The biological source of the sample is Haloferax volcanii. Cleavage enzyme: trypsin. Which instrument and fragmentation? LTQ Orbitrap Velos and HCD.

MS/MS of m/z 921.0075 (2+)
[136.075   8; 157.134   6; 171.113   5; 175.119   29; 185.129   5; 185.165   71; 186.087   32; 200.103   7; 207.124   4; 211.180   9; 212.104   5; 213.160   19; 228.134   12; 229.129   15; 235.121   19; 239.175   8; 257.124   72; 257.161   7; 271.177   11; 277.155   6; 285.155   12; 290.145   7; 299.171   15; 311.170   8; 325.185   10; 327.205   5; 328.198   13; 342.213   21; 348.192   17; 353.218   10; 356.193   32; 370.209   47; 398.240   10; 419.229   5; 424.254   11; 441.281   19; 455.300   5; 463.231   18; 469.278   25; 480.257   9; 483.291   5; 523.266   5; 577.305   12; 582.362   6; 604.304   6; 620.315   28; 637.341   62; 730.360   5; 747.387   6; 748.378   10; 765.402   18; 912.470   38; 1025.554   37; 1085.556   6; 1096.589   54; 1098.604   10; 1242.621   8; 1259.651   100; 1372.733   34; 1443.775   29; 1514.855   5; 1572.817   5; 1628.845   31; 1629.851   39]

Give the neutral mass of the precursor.
1840.000 Da, obtained as 2 × (m/z − 1.00728).

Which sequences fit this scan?
VIGGAAIYALFQPHLDR
Assignment confidence: 0.99
Alternatives: -

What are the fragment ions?
136.075 -> immonium Y | 157.134 -> internal-AI-CO | 171.113 -> internal-IG | 175.119 -> y1 | 185.129 -> internal-AI | 185.165 -> a2 | 186.087 -> internal-GGA | 200.103 -> internal-GAA | 207.124 -> internal-PH-CO | 213.160 -> b2 | 228.134 -> internal-IGG | 235.121 -> internal-PH | 257.124 -> internal-GGAA | 277.155 -> internal-IY | 290.145 -> y2 | 299.171 -> internal-IGGA | 327.205 -> b4 | 348.192 -> internal-AIY | 398.240 -> b5 | 419.229 -> internal-AAIY | 441.281 -> a6 | 463.231 -> internal-PHLD | 469.278 -> b6 | 523.266 -> y4-NH3 | 582.362 -> b7 | 620.315 -> y5-NH3 | 637.341 -> y5 | 747.387 -> y6-H2O | 748.378 -> y6-NH3 | 765.402 -> y6 | 912.470 -> y7 | 1025.554 -> y8 | 1096.589 -> y9 | 1242.621 -> y10-NH3 | 1259.651 -> y10 | 1372.733 -> y11 | 1443.775 -> y12 | 1628.845 -> y15 | 1629.851 -> y15 13C

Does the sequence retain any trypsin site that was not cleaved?
No missed sites.

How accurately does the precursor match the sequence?
Theoretical m/z = 921.0071, thus error = +0.5 ppm.

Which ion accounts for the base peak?
Peak at m/z 1259.651, assigned y10: the last 10 residues (YALFQPHLDR), charge 1+.

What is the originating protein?
Dihydrofolate reductase HdrA (hdrA, P15093), residues 99 to 115.